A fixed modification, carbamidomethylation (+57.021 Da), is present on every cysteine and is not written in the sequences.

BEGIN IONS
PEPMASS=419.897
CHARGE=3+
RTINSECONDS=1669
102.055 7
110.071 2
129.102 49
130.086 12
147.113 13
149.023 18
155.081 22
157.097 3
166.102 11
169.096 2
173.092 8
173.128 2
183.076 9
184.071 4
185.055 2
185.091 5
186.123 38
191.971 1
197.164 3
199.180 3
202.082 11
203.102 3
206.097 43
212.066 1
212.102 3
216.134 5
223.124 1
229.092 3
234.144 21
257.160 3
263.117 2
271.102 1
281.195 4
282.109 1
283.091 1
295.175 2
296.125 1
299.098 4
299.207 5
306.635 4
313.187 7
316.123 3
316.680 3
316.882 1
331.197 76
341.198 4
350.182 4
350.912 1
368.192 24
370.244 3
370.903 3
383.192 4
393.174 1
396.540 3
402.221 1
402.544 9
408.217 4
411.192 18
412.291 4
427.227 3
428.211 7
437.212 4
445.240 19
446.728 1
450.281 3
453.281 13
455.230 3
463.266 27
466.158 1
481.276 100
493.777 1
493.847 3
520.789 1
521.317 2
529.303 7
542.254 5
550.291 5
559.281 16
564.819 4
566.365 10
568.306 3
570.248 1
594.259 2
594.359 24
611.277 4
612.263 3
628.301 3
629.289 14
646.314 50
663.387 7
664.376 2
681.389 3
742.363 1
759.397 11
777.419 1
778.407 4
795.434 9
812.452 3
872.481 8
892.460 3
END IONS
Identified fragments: 102.055: a1, 129.102: y1-H2O, 130.086: y1-NH3, 147.113: y1, 157.097: y3-H2O^2, 166.102: y3^2, 173.092: a2, 183.076: b2-H2O, 184.071: internal SN-H2O, 185.091: b4-NH3^2, 186.123: internal GK, 202.082: internal SN, 212.102: internal NP, 216.134: y2-H2O, 223.124: y4^2, 229.092: internal NN, 234.144: y2, 257.160: internal AGK, 299.207: internal GKI, 313.187: y3-H2O, 316.123: internal SNN, 331.197: y3, 341.198: b7-H2O^2, 368.192: b4-H2O, 370.244: internal AGKI, 412.291: internal GKIL, 427.227: y4-H2O, 428.211: y4-NH3, 445.240: y4, 481.276: b5-H2O, 520.789: y10-NH3^2, 529.303: y10^2, 542.254: y5-NH3, 559.281: y5, 564.819: y11^2, 594.359: b6-H2O, 628.301: y6-H2O, 629.289: y6-NH3, 646.314: y6, 681.389: b7-H2O, 759.397: y7, 795.434: b8-H2O, 872.481: y8
Possible identities:
#1 EAGKILSNNPSK - 0.99
Modifications: none | Formula: C53H92N16O19 | Bond coverage: 10 of 11 | From protein: Glutathione synthetase (GSS, P48637) | Position in protein: 175-186 | Taxon: Homo sapiens | Precursor neutral mass: 1256.669 Da | Stretches of unproven order: G3-K4

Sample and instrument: Sample source (organism): Homo sapiens. Proteins were digested with trypsin. Peptides were fragmented with HCD.